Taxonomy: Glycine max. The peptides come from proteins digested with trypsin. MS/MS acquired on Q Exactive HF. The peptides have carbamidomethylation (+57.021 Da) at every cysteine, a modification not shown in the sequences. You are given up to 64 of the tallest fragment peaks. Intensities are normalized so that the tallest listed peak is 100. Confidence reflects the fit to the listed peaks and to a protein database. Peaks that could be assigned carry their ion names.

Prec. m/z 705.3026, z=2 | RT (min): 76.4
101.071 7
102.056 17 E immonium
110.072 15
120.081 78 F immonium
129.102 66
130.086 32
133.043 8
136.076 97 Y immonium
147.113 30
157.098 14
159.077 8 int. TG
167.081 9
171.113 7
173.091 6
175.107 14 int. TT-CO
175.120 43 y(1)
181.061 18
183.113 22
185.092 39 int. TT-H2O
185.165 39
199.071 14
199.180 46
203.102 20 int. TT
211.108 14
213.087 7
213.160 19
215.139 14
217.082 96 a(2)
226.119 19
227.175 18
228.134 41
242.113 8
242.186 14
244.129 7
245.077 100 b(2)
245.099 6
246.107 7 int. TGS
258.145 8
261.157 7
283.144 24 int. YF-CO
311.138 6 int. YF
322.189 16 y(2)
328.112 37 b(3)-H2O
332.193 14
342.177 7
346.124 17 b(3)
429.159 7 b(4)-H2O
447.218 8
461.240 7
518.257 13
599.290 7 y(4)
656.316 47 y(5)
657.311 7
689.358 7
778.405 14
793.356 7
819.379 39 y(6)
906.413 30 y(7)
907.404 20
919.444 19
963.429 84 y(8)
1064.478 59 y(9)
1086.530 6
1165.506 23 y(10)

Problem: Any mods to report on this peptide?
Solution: Negative.

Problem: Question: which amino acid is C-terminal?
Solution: Residue: arginine (R).

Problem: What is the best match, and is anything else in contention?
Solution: DETTGSYGNYFR
Confidence in the match: 99%

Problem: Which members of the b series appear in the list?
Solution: b2 and b3.

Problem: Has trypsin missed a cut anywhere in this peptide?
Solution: Missed sites: 0.

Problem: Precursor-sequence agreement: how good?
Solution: Referenced to the computed m/z of 705.3020, the error is +0.8 ppm.

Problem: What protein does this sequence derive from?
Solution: Alpha-amylase/subtilisin inhibitor (LOC100789064, I1MI59), residues 138 to 149.